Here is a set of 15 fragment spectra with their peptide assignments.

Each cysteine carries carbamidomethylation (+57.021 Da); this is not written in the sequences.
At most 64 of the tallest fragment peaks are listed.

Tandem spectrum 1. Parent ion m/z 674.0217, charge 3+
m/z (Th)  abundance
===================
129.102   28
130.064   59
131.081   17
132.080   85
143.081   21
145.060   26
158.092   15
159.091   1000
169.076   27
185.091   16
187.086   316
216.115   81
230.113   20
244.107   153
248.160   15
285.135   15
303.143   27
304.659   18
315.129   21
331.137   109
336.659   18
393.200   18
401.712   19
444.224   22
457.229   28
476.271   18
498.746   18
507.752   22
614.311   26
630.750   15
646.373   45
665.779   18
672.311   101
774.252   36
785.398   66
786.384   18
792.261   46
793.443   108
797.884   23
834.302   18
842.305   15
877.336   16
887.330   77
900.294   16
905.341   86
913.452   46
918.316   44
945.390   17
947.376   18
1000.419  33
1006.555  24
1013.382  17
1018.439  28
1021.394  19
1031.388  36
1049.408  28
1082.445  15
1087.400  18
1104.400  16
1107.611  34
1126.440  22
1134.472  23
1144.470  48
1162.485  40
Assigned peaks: 248.160 is y2 +TK, 476.271 is y4 +EV, 646.373 is y6 +GI, 793.443 is y7 +F, 1006.555 is y9 +NV, 1107.611 is y10 +T, 672.311 is b6, 336.659 is b6++, 785.398 is b7 +I, 393.200 is b7++, 913.452 is b8 +Q, 457.229 is b8++, 507.752 is b9++ +T, 614.311 is b11++ +NV, 129.102 is y1-H2O, 498.746 is b9-H2O++
Possible sequences:
#1 M(ox)GRPVDIQTNVFGIEVTK [90%]
Error: -1.3 ppm
Cleavages seen: 8 of 17
Taxon: Caenorhabditis elegans

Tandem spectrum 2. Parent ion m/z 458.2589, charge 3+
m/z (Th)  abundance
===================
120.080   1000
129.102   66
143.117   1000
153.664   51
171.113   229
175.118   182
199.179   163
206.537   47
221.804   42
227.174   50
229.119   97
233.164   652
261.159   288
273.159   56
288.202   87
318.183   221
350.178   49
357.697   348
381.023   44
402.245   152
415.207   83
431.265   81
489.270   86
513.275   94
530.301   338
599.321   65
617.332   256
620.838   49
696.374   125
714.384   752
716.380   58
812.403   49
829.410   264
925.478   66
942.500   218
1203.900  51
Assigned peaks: 175.118 is y1 +R, 288.202 is y2 +L, 402.245 is y3 +N, 530.301 is y4 +Q, 617.332 is y5 +S, 714.384 is y6 +P, 357.697 is y6++, 829.410 is y7 +D, 415.207 is y7++, 942.500 is y8 +I, 171.113 is b2 +GL, 318.183 is b3 +F, 431.265 is b4 +I, 513.275 is y4-NH3, 599.321 is y5-H2O, 696.374 is y6-H2O, 812.403 is y7-NH3, 925.478 is y8-NH3, 143.117 is a2, 199.179 is internal II-CO, 227.174 is internal II, 229.119 is internal ID, 233.164 is internal LF-CO, 261.159 is internal LF, 489.270 is internal FIID, 120.080 is imm F
Possible sequences:
#1 GLFIIDPSQNLR [99%]
Error: +2.8 ppm
Cleavages seen: 10 of 11
Taxon: Caenorhabditis elegans

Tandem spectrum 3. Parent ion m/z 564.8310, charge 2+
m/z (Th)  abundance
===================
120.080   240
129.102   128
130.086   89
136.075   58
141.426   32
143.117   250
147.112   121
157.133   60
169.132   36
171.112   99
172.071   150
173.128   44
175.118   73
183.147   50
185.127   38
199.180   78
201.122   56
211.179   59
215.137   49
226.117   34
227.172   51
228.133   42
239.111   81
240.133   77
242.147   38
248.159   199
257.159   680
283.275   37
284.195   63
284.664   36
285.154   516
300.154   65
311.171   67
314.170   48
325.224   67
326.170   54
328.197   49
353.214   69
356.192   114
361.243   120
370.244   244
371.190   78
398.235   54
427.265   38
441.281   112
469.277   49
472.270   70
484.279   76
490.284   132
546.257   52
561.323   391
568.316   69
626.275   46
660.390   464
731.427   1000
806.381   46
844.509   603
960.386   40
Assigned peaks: 147.112 is y1 +K, 248.159 is y2 +T, 361.243 is y3 +L, 490.284 is y4 +E, 561.323 is y5 +A, 660.390 is y6 +V, 731.427 is y7 +A, 844.509 is y8 +L, 172.071 is b3 +GGG, 285.154 is b4 +L, 398.235 is b5 +L, 469.277 is b6 +A, 129.102 is y1-H2O, 130.086 is y1-NH3, 472.270 is y4-H2O, 257.159 is a4, 370.244 is a5, 441.281 is a6, 143.117 is internal GL-CO, 157.133 is internal LA-CO, 171.112 is internal GL, 185.127 is internal LA, 199.180 is internal LL-CO, 215.137 is internal LT, 227.172 is internal LL, 228.133 is internal GGL, 242.147 is internal AVA, 284.195 is internal GLL, 300.154 is internal VAE, 314.170 is internal AEL, 371.190 is internal AVAE
Possible sequences:
#1 GGGLLAVAELTK [90%]
Error: -6.7 ppm
Cleavages seen: 9 of 11
Taxon: Caenorhabditis elegans

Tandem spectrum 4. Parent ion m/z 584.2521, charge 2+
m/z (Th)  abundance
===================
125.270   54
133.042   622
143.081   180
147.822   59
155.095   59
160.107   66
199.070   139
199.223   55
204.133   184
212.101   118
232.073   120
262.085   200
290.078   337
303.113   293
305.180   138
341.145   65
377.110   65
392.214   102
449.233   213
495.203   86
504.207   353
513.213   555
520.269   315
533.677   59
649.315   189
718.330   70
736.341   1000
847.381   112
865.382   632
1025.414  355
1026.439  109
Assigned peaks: 204.133 is y2 +GK, 305.180 is y3 +T, 392.214 is y4 +S, 449.233 is y5 +G, 520.269 is y6 +A, 649.315 is y7 +E, 736.341 is y8 +S, 865.382 is y9 +E, 1025.414 is y10 +C, 513.213 is y10++, 143.081 is b2 +AA, 303.113 is b3 +C, 718.330 is y8-H2O, 847.381 is y9-H2O, 504.207 is y10-H2O++, 232.073 is internal AC, 262.085 is internal CE-CO, 290.078 is internal CE, 377.110 is internal CES, 133.042 is imm C(cam)
Possible sequences:
#1 AACESEAGSTGK [99%]
Error: +2.0 ppm
Cleavages seen: 9 of 11
Taxon: Caenorhabditis elegans

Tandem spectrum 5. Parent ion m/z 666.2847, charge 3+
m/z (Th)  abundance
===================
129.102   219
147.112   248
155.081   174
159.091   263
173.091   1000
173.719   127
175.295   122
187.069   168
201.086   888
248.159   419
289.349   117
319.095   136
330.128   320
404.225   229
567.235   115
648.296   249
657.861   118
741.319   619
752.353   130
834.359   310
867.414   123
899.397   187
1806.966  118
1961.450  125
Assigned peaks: 147.112 is y1 +K, 248.159 is y2 +T, 752.353 is y6, 741.319 is y13++, 834.359 is y14++ +W, 201.086 is b2 +AE, 330.128 is b3 +E, 129.102 is y1-H2O, 173.091 is a2, 187.069 is internal GE, 159.091 is imm W
Possible sequences:
#1 AEEWGEDDEAIM(ox)KNDTK [90%]
Error: -2.2 ppm
Cleavages seen: 6 of 16
Taxon: Caenorhabditis elegans

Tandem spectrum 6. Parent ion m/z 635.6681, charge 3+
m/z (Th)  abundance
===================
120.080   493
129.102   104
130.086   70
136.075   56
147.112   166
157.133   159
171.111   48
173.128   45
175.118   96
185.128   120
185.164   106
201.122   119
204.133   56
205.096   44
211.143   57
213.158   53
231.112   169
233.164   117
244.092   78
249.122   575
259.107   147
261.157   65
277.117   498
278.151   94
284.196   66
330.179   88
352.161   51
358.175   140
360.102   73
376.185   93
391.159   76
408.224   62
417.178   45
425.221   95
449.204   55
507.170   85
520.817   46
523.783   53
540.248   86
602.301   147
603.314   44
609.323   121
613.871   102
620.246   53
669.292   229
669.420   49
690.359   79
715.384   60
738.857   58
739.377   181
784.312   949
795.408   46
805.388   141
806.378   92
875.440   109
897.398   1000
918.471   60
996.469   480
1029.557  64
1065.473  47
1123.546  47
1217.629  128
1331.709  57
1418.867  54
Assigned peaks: 147.112 is y1 +K, 204.133 is y2 +G, 408.224 is y4 +GF, 602.301 is y6 +GH, 715.384 is y7 +L, 1029.557 is y10 +SNL, 1217.629 is y12 +ST, 609.323 is y12++, 185.128 is b2 +IA, 129.102 is y1-H2O, 130.086 is y1-NH3, 795.408 is y15-NH3++, 157.133 is a2, 120.080 is imm F
Possible sequences:
#1 IANEFISTSNLLGHGFGK [90%]
Error: +1.7 ppm
Cleavages seen: 8 of 17
Taxon: Caenorhabditis elegans

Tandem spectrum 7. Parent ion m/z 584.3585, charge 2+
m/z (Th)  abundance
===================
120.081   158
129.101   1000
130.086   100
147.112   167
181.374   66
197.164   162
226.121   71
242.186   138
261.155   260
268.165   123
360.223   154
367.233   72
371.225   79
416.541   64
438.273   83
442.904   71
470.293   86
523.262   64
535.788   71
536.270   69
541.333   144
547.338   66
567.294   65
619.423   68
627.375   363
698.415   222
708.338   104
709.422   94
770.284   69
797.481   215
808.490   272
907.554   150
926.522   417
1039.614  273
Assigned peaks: 147.112 is y1 +K, 261.155 is y2 +N, 360.223 is y3 +V, 627.375 is y6 +PAV, 698.415 is y7 +A, 797.481 is y8 +V, 926.522 is y9 +E, 1039.614 is y10 +L, 242.186 is b2 +KL, 371.225 is b3 +E, 470.293 is b4 +V, 541.333 is b5 +A, 709.422 is b7 +PA, 808.490 is b8 +V, 907.554 is b9 +V, 129.101 is y1-H2O, 130.086 is y1-NH3, 268.165 is internal VAP, 367.233 is internal PAVV
Possible sequences:
#1 KLEVAPAVVNK [99%]
Error: +0.1 ppm
Cleavages seen: 9 of 10
Taxon: Caenorhabditis elegans

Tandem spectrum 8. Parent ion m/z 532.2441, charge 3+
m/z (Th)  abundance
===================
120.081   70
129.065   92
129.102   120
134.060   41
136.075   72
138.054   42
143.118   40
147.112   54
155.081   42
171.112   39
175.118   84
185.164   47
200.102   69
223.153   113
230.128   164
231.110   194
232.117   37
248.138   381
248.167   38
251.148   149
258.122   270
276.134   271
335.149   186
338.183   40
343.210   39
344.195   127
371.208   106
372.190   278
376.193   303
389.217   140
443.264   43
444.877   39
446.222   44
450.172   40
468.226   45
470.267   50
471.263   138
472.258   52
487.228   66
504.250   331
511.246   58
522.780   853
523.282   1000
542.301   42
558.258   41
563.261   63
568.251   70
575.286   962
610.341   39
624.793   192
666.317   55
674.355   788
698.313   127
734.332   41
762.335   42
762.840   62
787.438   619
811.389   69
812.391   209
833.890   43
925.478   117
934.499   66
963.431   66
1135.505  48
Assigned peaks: 175.118 is y1 +R, 335.149 is y2 +C, 450.172 is y3 +D, 563.261 is y4 +L, 446.222 is y7++ +AEK, 1135.505 is y9 +DE, 568.251 is y9++, 624.793 is y10++ +L, 698.313 is y11++ +M(ox), 762.335 is y13++ +GA, 129.065 is b2 +AG, 200.102 is b3 +A, 666.317 is y11-CH4SO++, 511.246 is b6-CH4SO, 762.840 is y13++ 13C
Possible sequences:
#1 AGAM(ox)LDEAEKLDCR [90%]
Error: -1.4 ppm
Cleavages seen: 10 of 13
Taxon: Caenorhabditis elegans

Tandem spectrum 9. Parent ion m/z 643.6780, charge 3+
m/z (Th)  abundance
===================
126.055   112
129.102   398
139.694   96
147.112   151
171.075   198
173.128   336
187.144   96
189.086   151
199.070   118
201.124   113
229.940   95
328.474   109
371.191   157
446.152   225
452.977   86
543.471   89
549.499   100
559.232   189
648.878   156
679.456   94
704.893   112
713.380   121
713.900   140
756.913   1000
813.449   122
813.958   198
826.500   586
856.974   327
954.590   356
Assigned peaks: 147.112 is y1 +K, 826.500 is y8, 954.590 is y9 +K, 648.878 is y12++ +NDI, 756.913 is y14++ +SE, 813.449 is y15++ +L, 856.974 is y16++ +S, 129.102 is y1-H2O, 704.893 is y13-NH3++, 199.070 is b2-H2O, 189.086 is a2, 173.128 is internal SL-CO, 201.124 is internal SL, 446.152 is internal SEND
Possible sequences:
#1 ESSLSENDIKPLGGILEK [90%]
Error: +1.0 ppm
Cleavages seen: 7 of 17
Taxon: Caenorhabditis elegans

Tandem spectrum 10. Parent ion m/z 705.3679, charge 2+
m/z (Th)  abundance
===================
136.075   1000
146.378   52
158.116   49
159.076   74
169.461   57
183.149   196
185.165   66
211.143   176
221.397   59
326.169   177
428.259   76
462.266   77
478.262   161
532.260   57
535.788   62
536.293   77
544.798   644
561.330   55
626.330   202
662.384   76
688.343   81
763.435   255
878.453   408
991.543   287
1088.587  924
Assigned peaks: 462.266 is y4, 561.330 is y5 +V, 662.384 is y6 +T, 763.435 is y7 +T, 878.453 is y8 +D, 991.543 is y9 +L, 1088.587 is y10 +P, 544.798 is y10++, 626.330 is y11++ +Y, 159.076 is b2 +SA, 535.788 is y10-H2O++, 536.293 is y10-NH3++, 183.149 is internal PL-CO, 211.143 is internal PL, 326.169 is internal PLD, 136.075 is imm Y
Possible sequences:
#1 SAYPLDTTVSLSR [99%]
Error: +1.0 ppm
Cleavages seen: 8 of 12
Taxon: Caenorhabditis elegans

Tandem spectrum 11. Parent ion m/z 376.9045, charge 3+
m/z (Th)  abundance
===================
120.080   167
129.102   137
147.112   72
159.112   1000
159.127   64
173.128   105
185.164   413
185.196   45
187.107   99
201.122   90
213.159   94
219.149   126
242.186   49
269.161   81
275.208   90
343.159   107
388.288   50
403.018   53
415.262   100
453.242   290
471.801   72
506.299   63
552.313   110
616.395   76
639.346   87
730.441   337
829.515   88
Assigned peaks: 147.112 is y1 +K, 275.208 is y2 +K, 388.288 is y3 +I, 616.395 is y5 +DI, 730.441 is y6 +N, 829.515 is y7 +V, 415.262 is y7++, 471.801 is y8++ +L, 187.107 is b2 +SV, 129.102 is y1-H2O, 159.112 is a2, 185.164 is internal VL-CO, 213.159 is internal VL, 242.186 is internal IK, 343.159 is internal NDI
Possible sequences:
#1 SVLVNDIIKK [99%]
Error: +0.2 ppm
Cleavages seen: 7 of 9
Taxon: Caenorhabditis elegans

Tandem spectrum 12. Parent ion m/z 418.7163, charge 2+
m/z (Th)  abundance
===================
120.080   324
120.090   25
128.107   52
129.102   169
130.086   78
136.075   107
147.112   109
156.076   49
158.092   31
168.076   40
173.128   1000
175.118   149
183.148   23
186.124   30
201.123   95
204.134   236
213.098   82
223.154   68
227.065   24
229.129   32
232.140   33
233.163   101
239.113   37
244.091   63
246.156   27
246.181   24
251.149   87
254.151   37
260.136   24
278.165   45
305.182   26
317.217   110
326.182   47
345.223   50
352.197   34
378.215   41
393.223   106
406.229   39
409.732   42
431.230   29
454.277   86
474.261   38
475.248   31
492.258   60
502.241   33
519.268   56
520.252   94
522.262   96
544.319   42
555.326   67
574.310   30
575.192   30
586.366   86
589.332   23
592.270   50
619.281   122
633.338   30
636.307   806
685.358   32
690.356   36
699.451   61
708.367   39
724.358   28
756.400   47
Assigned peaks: 175.118 is y1 +R, 246.156 is y2 +A, 393.223 is y3 +F, 522.262 is y4 +E, 636.307 is y5 +N, 201.123 is b2 +SI, 158.092 is y1-NH3, 229.129 is y2-NH3, 619.281 is y5-NH3, 173.128 is a2, 244.091 is internal NE, 120.080 is imm F
Possible sequences:
#1 SINEFAR [95%]
Error: -0.9 ppm
Cleavages seen: 5 of 6

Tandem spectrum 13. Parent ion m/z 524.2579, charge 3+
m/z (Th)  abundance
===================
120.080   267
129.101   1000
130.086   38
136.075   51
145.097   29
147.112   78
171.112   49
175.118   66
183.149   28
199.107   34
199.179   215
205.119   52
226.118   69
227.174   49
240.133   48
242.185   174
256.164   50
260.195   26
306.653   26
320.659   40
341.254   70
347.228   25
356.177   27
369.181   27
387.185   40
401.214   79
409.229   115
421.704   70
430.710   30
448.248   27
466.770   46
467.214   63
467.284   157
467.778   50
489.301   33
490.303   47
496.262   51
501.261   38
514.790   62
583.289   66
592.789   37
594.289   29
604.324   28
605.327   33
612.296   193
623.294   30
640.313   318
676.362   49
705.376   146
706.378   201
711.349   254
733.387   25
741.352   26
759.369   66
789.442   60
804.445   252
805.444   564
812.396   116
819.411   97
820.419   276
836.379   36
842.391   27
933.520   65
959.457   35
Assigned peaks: 175.118 is y1 +R, 409.229 is y3 +PH, 205.119 is y3++, 496.262 is y4 +S, 583.289 is y5 +S, 640.313 is y6 +G, 320.659 is y6++, 711.349 is y7 +A, 356.177 is y7++, 812.396 is y8 +T, 959.457 is y9 +F, 592.789 is y11++ +PQ, 199.107 is b2 +TP, 387.185 is b4 +TS, 612.296 is b6 +PQ, 759.369 is b7 +F, 623.294 is y6-NH3, 369.181 is b4-H2O, 594.289 is b6-H2O, 741.352 is b7-H2O, 842.391 is b8-H2O, 171.112 is a2, 120.080 is imm F
Possible sequences:
#1 TPTSPQFTAGSSPHR [99%]
Error: -1.1 ppm
Cleavages seen: 10 of 14
Taxon: Caenorhabditis elegans

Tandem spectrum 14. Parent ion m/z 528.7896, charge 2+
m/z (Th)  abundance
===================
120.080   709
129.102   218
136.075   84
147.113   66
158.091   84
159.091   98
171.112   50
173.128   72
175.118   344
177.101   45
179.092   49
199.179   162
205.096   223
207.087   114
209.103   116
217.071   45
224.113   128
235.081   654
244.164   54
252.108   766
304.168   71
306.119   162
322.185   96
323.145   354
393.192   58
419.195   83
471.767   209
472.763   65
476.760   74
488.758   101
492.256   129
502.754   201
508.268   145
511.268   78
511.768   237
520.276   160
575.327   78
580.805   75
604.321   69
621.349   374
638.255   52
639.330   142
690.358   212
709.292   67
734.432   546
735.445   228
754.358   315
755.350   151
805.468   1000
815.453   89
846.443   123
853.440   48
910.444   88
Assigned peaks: 175.118 is y1 +R, 322.185 is y2 +F, 508.268 is y3 +W, 621.349 is y4 +L, 734.432 is y5 +I, 805.468 is y6 +A, 471.767 is y7++ +H, 252.108 is b2 +NH, 323.145 is b3 +A, 158.091 is y1-NH3, 604.321 is y4-NH3, 235.081 is b2-NH3, 306.119 is b3-NH3, 224.113 is a2, 520.276 is p-NH3++, 209.103 is internal HA, 120.080 is imm F, 159.091 is imm W
Possible sequences:
#1 NHAILWFR [99%]
Error: -1.7 ppm
Cleavages seen: 7 of 7
Taxon: Caenorhabditis elegans

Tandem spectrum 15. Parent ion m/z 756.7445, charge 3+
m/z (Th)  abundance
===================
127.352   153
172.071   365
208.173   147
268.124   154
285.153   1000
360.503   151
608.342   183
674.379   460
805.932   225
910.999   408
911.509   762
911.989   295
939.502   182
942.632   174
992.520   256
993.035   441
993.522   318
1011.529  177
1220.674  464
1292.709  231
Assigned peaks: 674.379 is y6, 939.502 is y8 +HQ, 1220.674 is y11 +PLA, 805.932 is y15++, 910.999 is y17++ +PL, 992.520 is y18++ +Y, 172.071 is b2 +NG, 285.153 is b3 +I, 993.522 is y9-NH3, 268.124 is b3-NH3
Possible sequences:
#1 NGIYPLTAFAPLAHQPSTTLR [90%]
Error: +2.4 ppm
Cleavages seen: 7 of 20
Taxon: Caenorhabditis elegans

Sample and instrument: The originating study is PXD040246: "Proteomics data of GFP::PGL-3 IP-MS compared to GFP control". The sample is from Caenorhabditis elegans. Sample conditions: material: embryos; treatment: heat stress (26 °C); extract: GFP-Trap immunoprecipitation. Proteolysis: trypsin. Fragment spectra were generated by HCD and measured on Orbitrap Exploris 480.